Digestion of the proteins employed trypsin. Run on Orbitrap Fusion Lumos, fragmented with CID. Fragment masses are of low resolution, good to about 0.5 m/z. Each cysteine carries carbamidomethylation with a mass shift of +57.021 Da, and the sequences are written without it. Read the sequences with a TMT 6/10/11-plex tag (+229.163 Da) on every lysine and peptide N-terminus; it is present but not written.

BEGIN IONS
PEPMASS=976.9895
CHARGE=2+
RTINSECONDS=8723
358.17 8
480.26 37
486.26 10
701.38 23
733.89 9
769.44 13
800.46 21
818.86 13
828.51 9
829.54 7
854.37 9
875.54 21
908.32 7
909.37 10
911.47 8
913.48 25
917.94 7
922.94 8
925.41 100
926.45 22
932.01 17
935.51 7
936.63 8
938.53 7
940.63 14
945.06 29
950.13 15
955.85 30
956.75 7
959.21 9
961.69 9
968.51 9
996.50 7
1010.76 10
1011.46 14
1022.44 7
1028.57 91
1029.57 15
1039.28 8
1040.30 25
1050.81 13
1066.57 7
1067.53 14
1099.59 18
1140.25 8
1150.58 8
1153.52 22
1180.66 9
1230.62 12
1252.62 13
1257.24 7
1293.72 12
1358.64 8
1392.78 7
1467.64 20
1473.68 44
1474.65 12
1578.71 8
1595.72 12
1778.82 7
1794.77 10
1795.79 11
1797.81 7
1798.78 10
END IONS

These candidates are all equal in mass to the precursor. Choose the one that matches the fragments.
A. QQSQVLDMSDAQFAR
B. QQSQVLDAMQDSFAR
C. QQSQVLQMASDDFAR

Answer B: QQSQVLDAMQDSFAR.

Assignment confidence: secure
Peak annotations:
- b1, 358.17
- y4, 480.26
- b2, 486.26
- b4, 701.38
- b5, 800.46
- y7, 854.37
- y8-NH3, 908.32
- b6, 913.48
- y8, 925.41
- y8 M+1, 926.45
- b7-NH3, 1011.46
- y9-H2O, 1022.44
- b7, 1028.57
- b7 M+1, 1029.57
- y9, 1040.30
- b8, 1099.59
- y10, 1153.52
- b9, 1230.62
- y11, 1252.62
- b10, 1358.64
- y13, 1467.64
- b11, 1473.68
- b11 M+1, 1474.65
- y14-NH3, 1578.71
- y14, 1595.72
- b14, 1778.82